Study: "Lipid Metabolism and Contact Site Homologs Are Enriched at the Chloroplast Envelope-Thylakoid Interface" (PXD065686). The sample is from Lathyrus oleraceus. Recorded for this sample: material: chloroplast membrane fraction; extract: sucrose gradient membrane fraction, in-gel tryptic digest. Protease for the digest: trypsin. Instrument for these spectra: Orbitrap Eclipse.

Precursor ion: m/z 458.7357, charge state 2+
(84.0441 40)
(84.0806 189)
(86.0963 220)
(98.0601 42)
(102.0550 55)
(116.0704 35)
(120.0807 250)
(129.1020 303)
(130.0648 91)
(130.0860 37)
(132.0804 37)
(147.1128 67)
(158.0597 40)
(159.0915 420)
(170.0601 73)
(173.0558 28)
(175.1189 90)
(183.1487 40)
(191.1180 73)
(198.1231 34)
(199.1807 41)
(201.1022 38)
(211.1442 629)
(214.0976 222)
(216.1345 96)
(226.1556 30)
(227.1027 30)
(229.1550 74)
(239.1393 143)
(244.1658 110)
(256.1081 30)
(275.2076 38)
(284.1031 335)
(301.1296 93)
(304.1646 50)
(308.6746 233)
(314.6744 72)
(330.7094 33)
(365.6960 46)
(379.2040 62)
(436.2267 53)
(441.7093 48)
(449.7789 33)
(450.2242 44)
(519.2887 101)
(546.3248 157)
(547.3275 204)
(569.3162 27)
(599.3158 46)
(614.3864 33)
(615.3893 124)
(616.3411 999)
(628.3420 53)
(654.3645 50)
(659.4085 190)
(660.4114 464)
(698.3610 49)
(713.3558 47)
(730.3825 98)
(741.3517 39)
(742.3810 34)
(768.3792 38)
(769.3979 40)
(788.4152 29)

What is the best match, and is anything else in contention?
{"WNPSKER": "99%"}

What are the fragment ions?
ion	m/z
immonium E-H2O	84.0441
immonium K-NH3	84.0806
immonium E	102.0550
immonium W	159.0915
y1	175.1189
b2-NH3	284.1031
b2	301.1296
y2	304.1646
y5++	308.6746
y6++	365.6960
precursor-NH3++	450.2242
y4	519.2887
y5-NH3	599.3158
y5	616.3411
y6-NH3	713.3558
y6	730.3825